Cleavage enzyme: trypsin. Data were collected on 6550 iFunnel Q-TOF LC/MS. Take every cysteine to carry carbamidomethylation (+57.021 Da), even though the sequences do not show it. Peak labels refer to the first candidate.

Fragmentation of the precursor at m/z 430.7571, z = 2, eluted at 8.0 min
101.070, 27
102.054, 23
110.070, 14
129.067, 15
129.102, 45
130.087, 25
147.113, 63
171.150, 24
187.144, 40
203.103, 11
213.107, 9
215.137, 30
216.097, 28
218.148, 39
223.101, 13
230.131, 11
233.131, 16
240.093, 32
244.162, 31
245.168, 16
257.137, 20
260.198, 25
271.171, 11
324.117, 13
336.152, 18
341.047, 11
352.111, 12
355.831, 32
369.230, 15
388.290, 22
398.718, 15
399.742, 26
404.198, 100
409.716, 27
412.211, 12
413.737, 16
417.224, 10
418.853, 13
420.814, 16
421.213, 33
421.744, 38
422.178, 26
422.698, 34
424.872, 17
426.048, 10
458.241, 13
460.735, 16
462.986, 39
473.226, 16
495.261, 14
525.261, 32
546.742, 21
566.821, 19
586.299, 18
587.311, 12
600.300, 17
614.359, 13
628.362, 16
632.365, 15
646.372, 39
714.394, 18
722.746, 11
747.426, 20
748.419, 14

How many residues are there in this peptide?
The peptide is 7 residues long.

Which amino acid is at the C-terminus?
It is lysine (K).

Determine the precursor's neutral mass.
859.500 Da, obtained as 2 × (m/z − 1.00728).

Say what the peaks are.
* 147.11 = y1+
* 388.29 = y3+
* 646.37 = y5+
* 747.43 = y6+
* 215.14 = b2+
* 473.23 = b4+
* 586.30 = b5+
* 714.39 = b6+
* 129.10 = y1-H2O+
* 130.09 = y1-NH3+
* 628.36 = y5-H2O+
* 187.14 = a2+
* 421.74 = precursor-H2O++
* 102.05 = Imm-E

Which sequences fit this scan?
LTEELKK
Confidence in the match: probable, 95%

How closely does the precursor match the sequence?
Calc. m/z 430.7580, error -2.1 ppm.

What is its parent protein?
Suppressor of cytokine signaling 6 (SOCS6, O14544), residues 372 to 378 (not unique: other genes encoding it, 1).

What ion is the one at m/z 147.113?
m/z 147.113 is labelled y1+, which refers to the last residue (K), charge 1+.